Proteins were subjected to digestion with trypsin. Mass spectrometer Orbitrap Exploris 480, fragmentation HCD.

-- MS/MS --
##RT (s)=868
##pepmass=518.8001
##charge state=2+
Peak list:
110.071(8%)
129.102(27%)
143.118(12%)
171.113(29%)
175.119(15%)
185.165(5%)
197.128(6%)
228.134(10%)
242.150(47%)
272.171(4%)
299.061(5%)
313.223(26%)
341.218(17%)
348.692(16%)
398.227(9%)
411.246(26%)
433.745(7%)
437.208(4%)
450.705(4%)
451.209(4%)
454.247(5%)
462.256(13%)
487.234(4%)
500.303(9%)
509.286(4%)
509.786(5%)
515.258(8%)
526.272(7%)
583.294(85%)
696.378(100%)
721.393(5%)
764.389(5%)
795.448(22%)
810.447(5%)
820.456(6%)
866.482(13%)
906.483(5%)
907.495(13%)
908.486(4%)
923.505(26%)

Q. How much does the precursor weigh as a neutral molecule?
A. 1035.586 Da, i.e. (m/z − 1.00728) × 2.

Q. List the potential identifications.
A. LGAVIGDHVR (99%)

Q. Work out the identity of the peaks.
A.
| m/z | ion |
|---|---|
| 110.071 | immonium H |
| 143.118 | a2 |
| 171.113 | b2 |
| 175.119 | y1 |
| 228.134 | internal GAV |
| 242.150 | b3 |
| 313.223 | a4 |
| 341.218 | b4 |
| 348.692 | y6^2 |
| 398.227 | y7^2 |
| 411.246 | y3 |
| 433.745 | y8^2 |
| 462.256 | y9^2 |
| 526.272 | y4 |
| 583.294 | y5 |
| 696.378 | y6 |
| 795.448 | y7 |
| 866.482 | y8 |
| 906.483 | y9-NH3 |
| 923.505 | y9 |

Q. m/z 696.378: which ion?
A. m/z 696.378 is y6: the last 6 residues (IGDHVR), charge 1+.

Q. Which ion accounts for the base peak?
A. The peak at m/z 696.378 belongs to y6, i.e. the last 6 residues (IGDHVR), charge 1+.